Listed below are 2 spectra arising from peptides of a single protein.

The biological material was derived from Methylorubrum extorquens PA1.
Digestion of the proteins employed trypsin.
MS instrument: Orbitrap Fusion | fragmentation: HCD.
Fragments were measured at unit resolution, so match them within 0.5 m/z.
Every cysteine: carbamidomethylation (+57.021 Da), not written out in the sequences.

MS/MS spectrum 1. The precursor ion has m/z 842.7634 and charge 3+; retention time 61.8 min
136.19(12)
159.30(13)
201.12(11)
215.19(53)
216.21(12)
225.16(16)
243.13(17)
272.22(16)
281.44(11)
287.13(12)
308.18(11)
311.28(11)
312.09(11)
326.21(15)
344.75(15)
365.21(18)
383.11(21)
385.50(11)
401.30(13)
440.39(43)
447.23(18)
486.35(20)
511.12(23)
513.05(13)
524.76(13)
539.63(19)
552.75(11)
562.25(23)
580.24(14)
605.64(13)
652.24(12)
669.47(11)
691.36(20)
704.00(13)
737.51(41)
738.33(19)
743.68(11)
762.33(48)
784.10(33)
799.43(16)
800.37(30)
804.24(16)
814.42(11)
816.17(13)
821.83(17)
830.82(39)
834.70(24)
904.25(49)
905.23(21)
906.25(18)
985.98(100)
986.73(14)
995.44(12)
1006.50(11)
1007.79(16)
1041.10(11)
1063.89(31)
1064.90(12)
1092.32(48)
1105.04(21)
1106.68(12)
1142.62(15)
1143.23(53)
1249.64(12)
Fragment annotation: 447.23 = y4; 562.25 = y5; 691.36 = y6; 804.24 = y7; 1006.50 = y9; 737.51 = y13++; 830.82 = y15++; 904.25 = y16++; 985.98 = y17++; 1063.89 = y19++; 1092.32 = y20++; 1142.62 = y21++; 762.33 = y21+++; 243.13 = b2; 401.30 = b4; 225.16 = b2-H2O; 326.21 = b3-H2O; 383.11 = b4-H2O; 215.19 = a2; 136.19 = Y immonium
Assignment: ELTGGVYFGEPKEITTLEDGSKR
Certainty: 0.99

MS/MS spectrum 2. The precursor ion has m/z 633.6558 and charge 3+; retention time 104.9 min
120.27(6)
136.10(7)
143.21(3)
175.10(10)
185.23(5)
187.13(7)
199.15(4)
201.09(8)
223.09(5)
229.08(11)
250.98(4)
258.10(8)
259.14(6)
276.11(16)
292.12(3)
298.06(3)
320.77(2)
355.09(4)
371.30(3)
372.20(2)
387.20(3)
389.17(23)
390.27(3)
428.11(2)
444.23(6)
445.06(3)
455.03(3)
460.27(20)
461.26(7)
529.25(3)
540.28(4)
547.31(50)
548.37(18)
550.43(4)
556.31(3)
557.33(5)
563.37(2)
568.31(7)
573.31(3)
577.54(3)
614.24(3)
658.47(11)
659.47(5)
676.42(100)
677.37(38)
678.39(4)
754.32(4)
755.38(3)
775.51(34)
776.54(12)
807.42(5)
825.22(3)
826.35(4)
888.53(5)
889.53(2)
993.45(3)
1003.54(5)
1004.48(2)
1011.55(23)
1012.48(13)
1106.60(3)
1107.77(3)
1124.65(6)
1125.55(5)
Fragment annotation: 175.10 = y1; 276.11 = y2; 389.17 = y3; 460.27 = y4; 547.31 = y5; 676.42 = y6; 775.51 = y7; 888.53 = y8; 1003.54 = y9; 573.31 = y11++; 250.98 = b2; 568.31 = b5; 754.32 = b7; 1011.55 = b10; 1124.65 = b11; 371.30 = y3-H2O; 807.42 = b8-H2O; 993.45 = b10-H2O; 223.09 = a2; 390.27 = y3 13C; 461.26 = y4 13C; 548.37 = y5 13C; 677.37 = y6 13C; 776.54 = y7 13C; 889.53 = y8 13C; 1004.48 = y9 13C; 1012.48 = b10 13C; 1125.55 = b11 13C
Assignment: YSFGLGEAADLVESAITR
Certainty: 0.99

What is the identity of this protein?
3-isopropylmalate dehydrogenase (leuB, A0AAX3WA53).

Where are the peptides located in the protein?
ELTGGVYFGEPKEITTLEDGSKR (136-158), YSFGLGEAADLVESAITR (315-332).

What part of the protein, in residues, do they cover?
41 of 369 residues; coverage 11%.